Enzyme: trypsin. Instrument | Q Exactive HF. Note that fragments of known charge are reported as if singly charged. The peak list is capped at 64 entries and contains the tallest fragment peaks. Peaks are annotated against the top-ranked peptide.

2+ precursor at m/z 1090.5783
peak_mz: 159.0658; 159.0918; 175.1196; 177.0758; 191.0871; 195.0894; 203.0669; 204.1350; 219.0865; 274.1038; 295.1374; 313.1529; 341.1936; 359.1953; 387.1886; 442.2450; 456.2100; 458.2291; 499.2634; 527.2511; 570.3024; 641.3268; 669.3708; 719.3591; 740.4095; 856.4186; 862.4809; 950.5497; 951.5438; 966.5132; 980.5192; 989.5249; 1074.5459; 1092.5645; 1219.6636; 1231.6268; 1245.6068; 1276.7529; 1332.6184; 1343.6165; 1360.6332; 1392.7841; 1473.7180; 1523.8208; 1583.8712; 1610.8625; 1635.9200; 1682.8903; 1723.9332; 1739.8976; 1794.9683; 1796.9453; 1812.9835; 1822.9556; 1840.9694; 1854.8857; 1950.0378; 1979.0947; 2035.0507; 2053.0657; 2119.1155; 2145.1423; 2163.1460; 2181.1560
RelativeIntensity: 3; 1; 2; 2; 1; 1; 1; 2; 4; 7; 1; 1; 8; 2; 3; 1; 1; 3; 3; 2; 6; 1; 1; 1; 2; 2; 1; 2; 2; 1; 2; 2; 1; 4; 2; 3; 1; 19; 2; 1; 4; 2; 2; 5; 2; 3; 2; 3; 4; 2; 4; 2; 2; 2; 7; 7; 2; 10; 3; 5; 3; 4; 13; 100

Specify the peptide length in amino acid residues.
Its length is 22 residues.

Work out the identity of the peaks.
y2 +GK: 204.1350
y3 +H: 341.1936
y4 +T: 442.2450
y5 +G: 499.2634
y6 +A: 570.3024
y7 +V: 669.3708
y8 +A: 740.4095
y10 +PI: 950.5497
y13 +GLR: 1276.7529
y16 +LMD: 1635.9200
b2 +SD: 203.0669
b3 +A: 274.1038
b4 +L: 387.1886
b5 +A: 458.2291
b16: 1610.8625
b6-H2O: 527.2511
b19-NH3: 1822.9556
a4: 359.1953

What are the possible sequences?
SDALASLMDGLRPIAVAGTHGK (prob. 0.99)